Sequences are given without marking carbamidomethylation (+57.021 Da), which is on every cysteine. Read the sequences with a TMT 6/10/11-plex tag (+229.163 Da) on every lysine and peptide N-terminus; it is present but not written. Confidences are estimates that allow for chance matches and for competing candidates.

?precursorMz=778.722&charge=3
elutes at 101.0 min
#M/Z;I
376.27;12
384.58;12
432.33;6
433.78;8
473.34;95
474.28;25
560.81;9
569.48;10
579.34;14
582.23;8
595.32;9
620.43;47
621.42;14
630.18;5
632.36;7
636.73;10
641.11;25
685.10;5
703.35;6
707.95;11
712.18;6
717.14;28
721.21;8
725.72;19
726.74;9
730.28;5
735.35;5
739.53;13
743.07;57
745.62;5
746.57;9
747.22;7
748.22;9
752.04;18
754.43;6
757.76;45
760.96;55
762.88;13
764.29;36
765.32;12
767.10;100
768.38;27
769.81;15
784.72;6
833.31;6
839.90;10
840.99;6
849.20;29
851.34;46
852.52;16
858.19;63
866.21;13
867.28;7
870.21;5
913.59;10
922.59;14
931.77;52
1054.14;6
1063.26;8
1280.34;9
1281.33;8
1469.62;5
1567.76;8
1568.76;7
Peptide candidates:
  TTFGQSPDGCSTVM[+15.9949]FPK (secure)
PTMs: oxidation on M14; Elemental formula: C96[13C]8H162N22[15N]2O32S2; Theoretical neutral mass: 2333.1438 Da; Backbone bonds with an ion: 12 of 16; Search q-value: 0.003; Protein: Chromodomain Y-like protein (CDYL, Q9Y232); Position in protein: 476-492; Precursor neutral mass: 2333.144 Da; Termini: one end was not made by the enzyme; Order not fixed by the main ion series: T1-T2, G4-Q5, P7-D8, S11-T12
Assignments:
* 376.27 = y1
* 473.34 = y2
* 620.43 = y3
* 767.10 = y4
* 866.21 = y5
* 433.78 = y5^2
* 636.73 = y9^2
* 432.33 = b2
* 579.34 = b3
* 764.29 = b5
* 851.34 = b6
* 1063.26 = b8
* 560.81 = b9^2
* 1280.34 = b10
* 641.11 = b10^2
* 1567.76 = b13
* 858.19 = b14^2
* 931.77 = b15^2
* 747.22 = b5-NH3
* 833.31 = b6-H2O
* 725.72 = b12-H2O^2
* 922.59 = b15-H2O^2
* 474.28 = y2 13C
* 621.42 = y3 13C
* 765.32 = b5 13C
* 852.52 = b6 13C
* 867.28 = y5 13C
* 1281.33 = b10 13C
* 1568.76 = b13 13C

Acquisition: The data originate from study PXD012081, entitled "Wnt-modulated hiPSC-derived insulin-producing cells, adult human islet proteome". The material is from Homo sapiens. Sample details: run type: fraction series; material: hiPSC-derived pancreatic endocrine cells and adult pancreatic islets (mixed in TMT pool); extract: basic pH reversed-phase peptide fraction. Protein digestion was performed with trypsin. The instrument in this experiment was Orbitrap Fusion; ions were fragmented by CID. Fragment m/z values are accurate only to about 0.5.